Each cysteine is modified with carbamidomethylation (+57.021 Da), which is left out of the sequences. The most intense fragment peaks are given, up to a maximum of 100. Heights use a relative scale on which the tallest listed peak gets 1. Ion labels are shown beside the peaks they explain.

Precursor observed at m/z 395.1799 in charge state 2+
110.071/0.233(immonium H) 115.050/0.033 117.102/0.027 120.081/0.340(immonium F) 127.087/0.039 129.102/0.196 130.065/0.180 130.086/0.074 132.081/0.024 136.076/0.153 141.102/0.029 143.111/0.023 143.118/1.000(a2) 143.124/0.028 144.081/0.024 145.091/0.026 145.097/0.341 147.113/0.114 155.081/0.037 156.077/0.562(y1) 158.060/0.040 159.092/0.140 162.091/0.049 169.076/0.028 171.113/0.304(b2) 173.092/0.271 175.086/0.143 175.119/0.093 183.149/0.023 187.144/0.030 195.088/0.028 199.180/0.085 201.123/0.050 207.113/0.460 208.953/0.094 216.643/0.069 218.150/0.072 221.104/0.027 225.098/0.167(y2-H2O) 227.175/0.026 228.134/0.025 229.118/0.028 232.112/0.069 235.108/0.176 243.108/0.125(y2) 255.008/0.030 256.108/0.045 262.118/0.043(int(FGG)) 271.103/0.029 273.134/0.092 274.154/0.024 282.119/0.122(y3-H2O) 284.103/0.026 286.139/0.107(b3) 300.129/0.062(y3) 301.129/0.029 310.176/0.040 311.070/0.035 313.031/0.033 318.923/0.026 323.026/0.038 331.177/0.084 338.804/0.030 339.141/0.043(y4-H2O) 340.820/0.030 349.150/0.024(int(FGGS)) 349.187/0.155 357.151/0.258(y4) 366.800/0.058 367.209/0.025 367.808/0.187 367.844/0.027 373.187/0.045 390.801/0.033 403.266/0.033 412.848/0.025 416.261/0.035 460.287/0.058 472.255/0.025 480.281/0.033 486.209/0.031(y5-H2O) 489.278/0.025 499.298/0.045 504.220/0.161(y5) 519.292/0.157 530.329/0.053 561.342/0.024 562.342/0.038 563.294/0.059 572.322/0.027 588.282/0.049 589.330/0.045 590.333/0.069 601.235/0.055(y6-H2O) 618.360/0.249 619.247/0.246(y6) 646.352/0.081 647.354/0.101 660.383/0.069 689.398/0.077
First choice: GLDFGGSH [0.99]
Modifications: none
Molecular formula: C34H48N10O12
Precursor error: -0.1 ppm
Intensity explained: 40%
Backbone bonds with an ion: 6 of 7
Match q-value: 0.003
Protein: Glutamate dehydrogenase (gdhA, C6EVR5)
Specificity: one end was not made by the enzyme

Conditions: The specimen is from Phaffia rhodozyma. Recorded for this sample: strain: CBS 6938; genotype: wild type; material: cells; time: 12 h culture; extract: K-ε-GG ubiquitin remnant peptide enrichment. Digestion was done with trypsin. The fragmentation method was HCD, and the measurements were made on Q Exactive HF-X.